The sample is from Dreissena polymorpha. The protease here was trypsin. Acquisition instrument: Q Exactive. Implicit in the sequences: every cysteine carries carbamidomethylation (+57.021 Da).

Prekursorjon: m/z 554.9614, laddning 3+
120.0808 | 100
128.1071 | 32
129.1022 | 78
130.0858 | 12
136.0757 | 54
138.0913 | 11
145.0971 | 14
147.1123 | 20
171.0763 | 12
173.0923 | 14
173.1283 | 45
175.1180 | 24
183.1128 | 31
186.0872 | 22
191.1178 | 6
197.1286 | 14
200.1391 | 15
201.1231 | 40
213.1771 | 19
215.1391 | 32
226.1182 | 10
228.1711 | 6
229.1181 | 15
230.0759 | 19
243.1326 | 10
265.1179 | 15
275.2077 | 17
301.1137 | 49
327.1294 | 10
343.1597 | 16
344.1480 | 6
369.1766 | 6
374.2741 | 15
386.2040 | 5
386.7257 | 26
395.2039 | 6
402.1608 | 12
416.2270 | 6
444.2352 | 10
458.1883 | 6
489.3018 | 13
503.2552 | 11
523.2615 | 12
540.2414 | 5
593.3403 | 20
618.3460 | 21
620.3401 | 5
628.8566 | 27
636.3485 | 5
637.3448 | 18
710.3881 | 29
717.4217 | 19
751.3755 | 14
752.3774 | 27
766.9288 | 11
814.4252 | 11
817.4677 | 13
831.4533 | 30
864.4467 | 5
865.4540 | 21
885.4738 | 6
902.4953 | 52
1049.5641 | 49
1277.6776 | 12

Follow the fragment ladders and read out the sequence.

For the precursor at m/z 554.9614 in charge state 3+, the neutral mass is 1661.862 Da.

y series (read from the C-terminus; start 19.018, water plus a proton):
y1 147.1123: +128.0945 = K
y2 275.2077: +128.0954 = K
y3 374.2741: +99.0664 = V
y4 489.3018: +115.0277 = D
y5 618.3460: +129.0442 = E
y6 717.4217: +99.0757 = V
y7 831.4533: +114.0316 = N
y8 902.4953: +71.0420 = A
y9 1049.5641: +147.0688 = F
y11 1277.6776: +228.1135 = a gap consistent with D + L/I, or E + V
Final y -> MH+: 385.19 = residues left unassigned

b series, reading in from the N-terminus, initial value a proton (1.007):
b2 201.1231: +200.1158 = a gap consistent with L/I + S, or T + V
b4 386.2040: +185.0809 = a gap consistent with A + N, or G + Q

Sequence with mass gaps: <200.1158><185.0809><228.1135>FANVEDVKK.

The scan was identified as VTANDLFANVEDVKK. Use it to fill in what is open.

200.1158 Da is VT, whose residues add up to 200.116.
185.0809 Da is AN, whose residues add up to 185.080.
228.1135 Da is DL, whose residues add up to 228.111.
The whole peptide comes to 1661.862 Da, against 1661.862 measured.

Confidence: confident, 99%
Peaks accounted for: 120.08 = immonium F, 129.10 = y1-H2O+, 902.50 = y8+, 1049.56 = y9+, 301.11 = internal AND, 173.13 = a2+, 201.12 = b2+, 183.11 = b2-H2O+, 831.45 = y7+, 618.35 = y5+, 147.11 = y1+, 717.42 = y6+, 275.21 = y2+, 343.16 = internal NDL, 374.27 = y3+, 489.30 = y4+, 1277.68 = y11+, 402.16 = internal TAND, 130.09 = y1-NH3+, 369.18 = b4-NH3+, 458.19 = internal NVED, 416.23 = y7++, 885.47 = y8-NH3+, 344.15 = internal VED, 386.20 = b4+